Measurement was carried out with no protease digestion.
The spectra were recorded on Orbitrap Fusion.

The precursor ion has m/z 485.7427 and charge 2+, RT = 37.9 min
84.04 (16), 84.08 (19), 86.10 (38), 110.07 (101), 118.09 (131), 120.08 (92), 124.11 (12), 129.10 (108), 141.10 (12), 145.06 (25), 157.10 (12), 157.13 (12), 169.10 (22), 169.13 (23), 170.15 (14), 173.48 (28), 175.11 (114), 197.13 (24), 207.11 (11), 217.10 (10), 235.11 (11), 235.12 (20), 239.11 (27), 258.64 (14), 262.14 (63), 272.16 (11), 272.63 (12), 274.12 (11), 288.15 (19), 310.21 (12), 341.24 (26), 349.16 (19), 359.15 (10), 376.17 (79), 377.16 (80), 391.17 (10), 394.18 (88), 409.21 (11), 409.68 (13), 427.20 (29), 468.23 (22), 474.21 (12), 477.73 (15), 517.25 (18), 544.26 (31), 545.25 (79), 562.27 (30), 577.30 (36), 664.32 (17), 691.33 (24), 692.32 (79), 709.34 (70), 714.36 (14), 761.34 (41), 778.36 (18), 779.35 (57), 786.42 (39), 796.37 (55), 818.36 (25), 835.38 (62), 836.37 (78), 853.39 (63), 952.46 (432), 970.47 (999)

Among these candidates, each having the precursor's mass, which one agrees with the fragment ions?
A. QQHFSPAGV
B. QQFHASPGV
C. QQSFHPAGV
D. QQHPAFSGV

The peptide is QQHPAFSGV (D).

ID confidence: 99%
Fragment ions: imm. Q-NH3 (84.04); imm. H (110.07); y1 (118.09); imm. F (120.08); int(PA-CO) (141.10); int(SG) (145.06); y2-H2O (157.10); int(PA) (169.10); y2 (175.11); int(FS-CO) (207.11); int(FS-H2O) (217.10); int(FS) (235.11); int(HP) (235.12); b2-H2O (239.11); y3 (262.14); b5-H2O++ (272.63); b3-H2O (376.17); b3-NH3 (377.16); b3 (394.18); y4 (409.21); b8++ (427.20); b4-NH3 (474.21); b5-H2O (544.26); b5-NH3 (545.25); b5 (562.27); y6 (577.30); b6-H2O (691.33); b6-NH3 (692.32); b6 (709.34); y7 (714.36); b7-H2O (778.36); b7-NH3 (779.35); b7 (796.37); b8-H2O (835.38); b8-NH3 (836.37); b8 (853.39); prec (970.47)